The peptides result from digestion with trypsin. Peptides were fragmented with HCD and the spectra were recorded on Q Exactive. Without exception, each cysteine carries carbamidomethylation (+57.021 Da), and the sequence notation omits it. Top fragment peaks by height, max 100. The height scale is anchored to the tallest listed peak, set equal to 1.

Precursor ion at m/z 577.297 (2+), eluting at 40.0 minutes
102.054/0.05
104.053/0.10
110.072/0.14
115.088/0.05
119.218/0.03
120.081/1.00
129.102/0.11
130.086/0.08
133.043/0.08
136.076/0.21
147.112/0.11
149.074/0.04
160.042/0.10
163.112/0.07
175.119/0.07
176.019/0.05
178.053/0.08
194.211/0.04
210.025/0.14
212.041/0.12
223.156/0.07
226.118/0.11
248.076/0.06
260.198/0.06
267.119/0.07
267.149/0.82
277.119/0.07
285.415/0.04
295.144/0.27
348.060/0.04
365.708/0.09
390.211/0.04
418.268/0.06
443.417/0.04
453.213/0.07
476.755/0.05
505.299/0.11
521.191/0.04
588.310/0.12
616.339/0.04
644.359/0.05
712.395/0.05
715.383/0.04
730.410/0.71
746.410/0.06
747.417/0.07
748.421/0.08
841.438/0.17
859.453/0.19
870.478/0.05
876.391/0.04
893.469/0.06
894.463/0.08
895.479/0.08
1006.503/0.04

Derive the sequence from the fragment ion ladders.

The precursor at m/z 577.297 with charge 2+ has a neutral mass of 1152.579 Da.

Beginning at water plus a proton (19.018), read the y ions from the C-terminus:
y1 147.112: +128.094 = K
y2 260.198: +113.086 = L/I
y4 418.268: +158.070 = a gap consistent with A + S, or G + T
y5 505.299: +87.031 = S
y7 730.410: +225.111 = a gap consistent with P + Q
y8 859.453: +129.043 = E
Remainder from the last y ion to MH+: 294.13 = tentatively F + F

Putting the steps together: (294.13 Da)E(225.111 Da)S(158.070 Da)LK. This is not a full sequence. L stands for leucine or isoleucine, which have the same mass.

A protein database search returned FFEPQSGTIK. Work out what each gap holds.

294.13 = FF (calculated 294.137)
225.111 = PQ (calculated 225.111)
158.070 = GT (calculated 158.069)
Total: 1152.582 Da calculated, 1152.579 Da from the precursor.

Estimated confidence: 99%
Ions assigned: 147.112 y1 | 260.198 y2 | 418.268 y4 | 505.299 y5 | 730.410 y7 | 365.708 y7^2+ | 859.453 y8 | 295.144 b2 | 129.102 y1-H2O | 130.086 y1-NH3 | 616.339 y6-NH3 | 712.395 y7-H2O | 841.438 y8-H2O | 876.391 b8-H2O | 267.149 a2 | 226.118 PQ internal | 277.119 FE internal | 102.054 imm E | 120.081 imm F